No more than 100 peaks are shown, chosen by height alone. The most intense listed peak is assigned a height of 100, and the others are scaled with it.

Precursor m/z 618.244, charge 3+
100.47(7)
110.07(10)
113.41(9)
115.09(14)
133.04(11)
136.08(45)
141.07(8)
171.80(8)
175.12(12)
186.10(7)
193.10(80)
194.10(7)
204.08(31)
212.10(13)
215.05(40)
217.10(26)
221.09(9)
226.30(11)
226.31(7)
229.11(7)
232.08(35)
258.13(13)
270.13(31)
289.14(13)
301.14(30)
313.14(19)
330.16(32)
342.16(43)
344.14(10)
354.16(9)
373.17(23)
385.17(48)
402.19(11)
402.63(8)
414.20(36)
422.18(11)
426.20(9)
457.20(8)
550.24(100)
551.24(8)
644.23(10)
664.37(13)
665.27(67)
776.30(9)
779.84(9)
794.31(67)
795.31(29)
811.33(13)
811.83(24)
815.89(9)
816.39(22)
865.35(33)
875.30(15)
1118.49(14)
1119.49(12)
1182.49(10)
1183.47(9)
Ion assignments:
175.12  y1 +R
422.18  y3 +SC(+57.02)
550.24  y5 +GA
665.27  y6 +D
794.31  y7 +E
865.35  y8 +A
1182.49  y11 +GM(+15.99)L
811.33  y15 2+
232.08  b2 +AC(+57.02)
875.30  b8
776.30  y7-H2O
1118.49  y11-CH4SO
204.08  a2
110.07  imm. H
133.04  imm. C(cam)
551.24  y5 M+1
795.31  y7 M+1
811.83  y15 2+ M+1
1119.49  y11-CH4SO M+1
Shortlist:
1) AC(+57.02)AC(+57.02)AHGM(+15.99)LAEDGASC(+57.02)R (99%)
Chemical formula: C69H113N25O27S4
Monoisotopic mass: 1851.7121 Da
Cleavages seen: 9 of 16
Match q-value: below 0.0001
Organism: Mus musculus
Order taken from the database: A1-C2, A3-H6, G7-M8, G13-A14, S15-C16

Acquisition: Derived from Mus musculus. Conditions of this sample: strain: NIH3T3; material: cell lysate; extract: biotinylated 20(S)-hydroxycholesterol probe pulldown. Enzyme: trypsin. Method used for fragmentation: HCD.